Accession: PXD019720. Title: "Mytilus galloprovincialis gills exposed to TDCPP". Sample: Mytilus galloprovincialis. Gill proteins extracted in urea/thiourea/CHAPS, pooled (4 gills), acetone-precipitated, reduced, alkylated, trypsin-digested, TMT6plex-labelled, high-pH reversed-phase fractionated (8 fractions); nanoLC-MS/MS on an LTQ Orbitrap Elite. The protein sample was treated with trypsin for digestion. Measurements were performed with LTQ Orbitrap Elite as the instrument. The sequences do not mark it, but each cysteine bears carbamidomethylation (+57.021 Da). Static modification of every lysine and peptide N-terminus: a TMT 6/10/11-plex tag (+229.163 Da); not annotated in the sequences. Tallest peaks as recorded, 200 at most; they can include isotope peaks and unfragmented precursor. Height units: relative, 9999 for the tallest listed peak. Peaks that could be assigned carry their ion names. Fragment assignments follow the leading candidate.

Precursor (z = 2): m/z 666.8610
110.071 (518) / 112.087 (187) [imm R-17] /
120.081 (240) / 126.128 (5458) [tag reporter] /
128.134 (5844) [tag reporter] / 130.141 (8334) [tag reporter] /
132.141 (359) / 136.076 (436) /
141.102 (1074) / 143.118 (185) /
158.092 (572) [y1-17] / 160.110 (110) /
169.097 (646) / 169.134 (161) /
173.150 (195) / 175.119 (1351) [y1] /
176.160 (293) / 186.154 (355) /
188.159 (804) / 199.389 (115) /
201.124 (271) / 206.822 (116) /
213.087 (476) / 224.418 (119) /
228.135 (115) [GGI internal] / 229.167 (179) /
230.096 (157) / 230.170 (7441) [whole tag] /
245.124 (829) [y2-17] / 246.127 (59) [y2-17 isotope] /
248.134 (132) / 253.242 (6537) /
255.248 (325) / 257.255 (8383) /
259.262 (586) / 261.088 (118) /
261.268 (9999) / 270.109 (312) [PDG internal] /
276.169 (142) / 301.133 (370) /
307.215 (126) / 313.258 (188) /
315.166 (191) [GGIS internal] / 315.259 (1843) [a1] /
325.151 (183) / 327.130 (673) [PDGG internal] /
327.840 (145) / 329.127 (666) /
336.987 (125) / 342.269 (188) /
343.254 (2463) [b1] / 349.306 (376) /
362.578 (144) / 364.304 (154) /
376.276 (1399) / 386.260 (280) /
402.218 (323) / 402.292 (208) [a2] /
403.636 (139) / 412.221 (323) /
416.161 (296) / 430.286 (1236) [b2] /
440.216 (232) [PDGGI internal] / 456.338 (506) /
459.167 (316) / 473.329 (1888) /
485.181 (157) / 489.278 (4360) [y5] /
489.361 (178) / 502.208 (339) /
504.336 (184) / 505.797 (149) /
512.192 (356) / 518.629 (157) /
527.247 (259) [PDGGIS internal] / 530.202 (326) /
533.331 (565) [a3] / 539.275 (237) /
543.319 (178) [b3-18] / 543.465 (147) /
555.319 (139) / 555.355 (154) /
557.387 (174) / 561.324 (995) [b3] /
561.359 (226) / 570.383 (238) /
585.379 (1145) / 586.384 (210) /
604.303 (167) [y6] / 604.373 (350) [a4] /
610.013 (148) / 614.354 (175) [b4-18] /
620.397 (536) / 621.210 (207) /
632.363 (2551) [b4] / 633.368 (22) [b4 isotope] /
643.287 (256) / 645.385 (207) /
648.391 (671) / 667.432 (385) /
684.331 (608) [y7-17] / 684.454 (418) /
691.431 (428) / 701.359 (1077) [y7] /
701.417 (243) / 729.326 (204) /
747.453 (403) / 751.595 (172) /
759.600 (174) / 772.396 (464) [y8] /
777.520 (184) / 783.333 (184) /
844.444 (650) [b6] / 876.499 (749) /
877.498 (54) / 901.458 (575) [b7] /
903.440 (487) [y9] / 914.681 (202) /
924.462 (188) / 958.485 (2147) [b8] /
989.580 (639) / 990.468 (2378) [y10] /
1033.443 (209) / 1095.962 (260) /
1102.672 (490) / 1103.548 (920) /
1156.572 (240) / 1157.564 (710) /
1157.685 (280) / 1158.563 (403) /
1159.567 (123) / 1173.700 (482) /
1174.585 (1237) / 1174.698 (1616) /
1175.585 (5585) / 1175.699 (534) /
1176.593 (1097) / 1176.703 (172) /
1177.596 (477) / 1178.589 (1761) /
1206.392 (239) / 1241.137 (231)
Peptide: LSMAPDGGISR
Assignment confidence: firm
Intensity explained: 44%
Bonds covered: 9 of 10
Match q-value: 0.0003
Protein: Allantoate amidinohydrolase (MGAL_10B013407, A0A8B6HRT0)
Position in protein: 324-334
Precursor neutral mass: 1331.707 Da